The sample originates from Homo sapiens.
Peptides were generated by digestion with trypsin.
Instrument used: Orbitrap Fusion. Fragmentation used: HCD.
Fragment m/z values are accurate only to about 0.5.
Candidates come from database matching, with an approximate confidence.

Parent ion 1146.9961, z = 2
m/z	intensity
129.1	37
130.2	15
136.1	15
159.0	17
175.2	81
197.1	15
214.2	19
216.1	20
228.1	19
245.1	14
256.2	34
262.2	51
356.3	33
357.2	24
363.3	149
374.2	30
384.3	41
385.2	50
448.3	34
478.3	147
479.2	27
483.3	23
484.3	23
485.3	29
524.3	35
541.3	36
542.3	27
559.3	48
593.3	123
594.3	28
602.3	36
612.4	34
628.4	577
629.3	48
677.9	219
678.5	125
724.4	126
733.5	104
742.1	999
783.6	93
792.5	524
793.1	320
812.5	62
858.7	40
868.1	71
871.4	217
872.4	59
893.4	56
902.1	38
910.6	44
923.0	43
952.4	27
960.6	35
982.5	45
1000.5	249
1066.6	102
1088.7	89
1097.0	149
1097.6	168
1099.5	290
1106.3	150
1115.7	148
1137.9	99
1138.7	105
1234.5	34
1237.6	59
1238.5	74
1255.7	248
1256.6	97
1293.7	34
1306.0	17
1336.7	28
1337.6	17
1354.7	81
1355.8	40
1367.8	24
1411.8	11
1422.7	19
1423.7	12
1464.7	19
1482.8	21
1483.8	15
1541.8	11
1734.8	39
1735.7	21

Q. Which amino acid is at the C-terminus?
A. Arginine (R).

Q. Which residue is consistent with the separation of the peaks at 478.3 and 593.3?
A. The residue matching the gap of 115.0 is aspartate (D), residue mass 115.0.

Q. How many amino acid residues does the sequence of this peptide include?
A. The peptide is 20 residues long.

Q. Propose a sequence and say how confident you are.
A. {"TGSQGQC[Trioxidation]TQVRVEFMDDTSR": "90%"}

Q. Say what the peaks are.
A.
y12 2+ 742.1
y10 2+ 628.4
y13 2+ 792.5
y9 1099.5
y8 1000.5
y10 1255.7
y11 2+ 677.9
y7 871.4
y3 363.3
y4 478.3
y6 724.4
y5 593.3
p-H2O 2+ 1137.9
y10 isotope 1256.6
y13-H2O 2+ 783.6
y11 1354.7
y1 175.2
y10-NH3 1238.5
y14 2+ 868.1
y7 isotope 872.4
y10-H2O 1237.6
y2 262.2
b6 559.3
y8-H2O 982.5
y15-H2O 2+ 923.0
y11 isotope 1355.8
y14 1734.8
b6-H2O 541.3
y16 2+ 960.6
b12 1293.7
b4-H2O 356.3
b4 374.2
y11-H2O 1336.7
y5 isotope 594.3
y4 isotope 479.2
y12 1482.8
y14 isotope 1735.7
b3-H2O 228.1
b13 1422.7
y12-H2O 1464.7
y12 isotope 1483.8
b13 isotope 1423.7

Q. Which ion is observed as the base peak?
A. The annotation at m/z 742.1 is y12 2+, which stands for the last 12 residues (QVRVEFMDDTSR), charge 2+.

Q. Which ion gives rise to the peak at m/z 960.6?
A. The signal at m/z 960.6 corresponds to y16 2+, namely the last 16 residues (GQCTQVRVEFMDDTSR), charge 2+.

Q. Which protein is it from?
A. Small ribosomal subunit protein eS28 (RPS28, P62857), residues 21 to 40.

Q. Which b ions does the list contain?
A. b4, b6, b12 and b13.